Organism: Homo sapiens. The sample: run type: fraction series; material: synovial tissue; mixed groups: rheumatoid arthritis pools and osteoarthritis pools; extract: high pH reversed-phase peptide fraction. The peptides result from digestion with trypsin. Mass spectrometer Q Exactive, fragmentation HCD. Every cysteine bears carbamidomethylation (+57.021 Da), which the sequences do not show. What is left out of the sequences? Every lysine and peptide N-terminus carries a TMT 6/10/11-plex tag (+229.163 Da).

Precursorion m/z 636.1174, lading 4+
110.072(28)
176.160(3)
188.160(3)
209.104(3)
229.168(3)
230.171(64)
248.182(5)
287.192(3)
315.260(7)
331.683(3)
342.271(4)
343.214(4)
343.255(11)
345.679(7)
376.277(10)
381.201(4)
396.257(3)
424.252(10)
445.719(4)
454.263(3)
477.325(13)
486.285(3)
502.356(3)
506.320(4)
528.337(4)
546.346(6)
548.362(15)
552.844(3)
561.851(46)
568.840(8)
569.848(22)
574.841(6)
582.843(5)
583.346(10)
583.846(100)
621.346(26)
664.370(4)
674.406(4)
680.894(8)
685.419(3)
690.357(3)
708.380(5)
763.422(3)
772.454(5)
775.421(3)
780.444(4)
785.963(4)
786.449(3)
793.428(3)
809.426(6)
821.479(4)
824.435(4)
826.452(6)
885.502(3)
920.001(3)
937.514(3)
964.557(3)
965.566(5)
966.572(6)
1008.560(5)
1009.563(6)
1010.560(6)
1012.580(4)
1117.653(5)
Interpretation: GHHEAEIKPLAQSHATK
Posterior probability: 70%
Runners-up: GHHEAELKPLAQSHATK (25%)
The I/L forms fit the peaks equally well.
Measured neutral mass: 2540.440 Da
Assignments (first sequence): 110.072 Imm-H | 230.171 tag ion | 287.192 b_1 | 343.214 y_4 2+ | 345.679 b_4 2+ | 376.277 y_1 | 381.201 b_5 2+ | 396.257 a_2 | 424.252 b_2 | 445.719 b_6 2+ | 454.263 b_8 3+ | 477.325 y_2 | 486.285 y_7 2+ | 548.362 y_3 | 582.843 y_9-NH3 2+ | 680.894 b_8 2+ | 685.419 y_4 | 690.357 b_4 | 772.454 y_5 | 785.963 b_10 2+ | 821.479 b_11 2+ | 885.502 b_12 2+